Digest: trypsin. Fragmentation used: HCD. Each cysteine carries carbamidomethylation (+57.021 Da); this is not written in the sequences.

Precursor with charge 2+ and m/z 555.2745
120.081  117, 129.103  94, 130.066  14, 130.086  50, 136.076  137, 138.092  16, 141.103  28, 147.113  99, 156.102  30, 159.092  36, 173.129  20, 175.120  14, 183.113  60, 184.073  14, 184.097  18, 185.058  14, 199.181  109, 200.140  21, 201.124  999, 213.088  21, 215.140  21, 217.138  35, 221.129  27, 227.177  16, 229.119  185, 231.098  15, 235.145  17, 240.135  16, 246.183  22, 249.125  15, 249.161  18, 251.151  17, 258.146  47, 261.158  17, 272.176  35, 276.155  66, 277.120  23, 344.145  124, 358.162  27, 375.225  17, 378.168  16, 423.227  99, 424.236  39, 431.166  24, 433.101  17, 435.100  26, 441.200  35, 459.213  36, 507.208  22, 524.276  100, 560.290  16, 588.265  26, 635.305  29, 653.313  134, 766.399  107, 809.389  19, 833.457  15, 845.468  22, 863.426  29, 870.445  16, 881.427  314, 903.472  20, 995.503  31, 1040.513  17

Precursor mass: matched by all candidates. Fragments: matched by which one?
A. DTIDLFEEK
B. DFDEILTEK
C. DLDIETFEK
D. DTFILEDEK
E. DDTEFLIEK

Option C. Matched b and y fragment ions: 2 for A, 2 for B, 9 for C, 2 for D and 2 for E.

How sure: very high
Assignments: 147.113 (y1), 276.155 (y2), 423.227 (y3), 524.276 (y4), 653.313 (y5), 766.399 (y6), 881.427 (y7), 229.119 (b2), 344.145 (b3), 129.103 (y1-H2O), 130.086 (y1-NH3), 258.146 (y2-H2O), 635.305 (y5-H2O), 863.426 (y7-H2O), 201.124 (a2), 213.088 (internal-ET-H2O), 221.129 (internal-TF-CO), 231.098 (internal-ET), 249.125 (internal-TF), 277.120 (internal-FE), 358.162 (internal-DIE), 378.168 (internal-ETF), 459.213 (internal-DIET), 507.208 (internal-ETFE), 120.081 (imm F)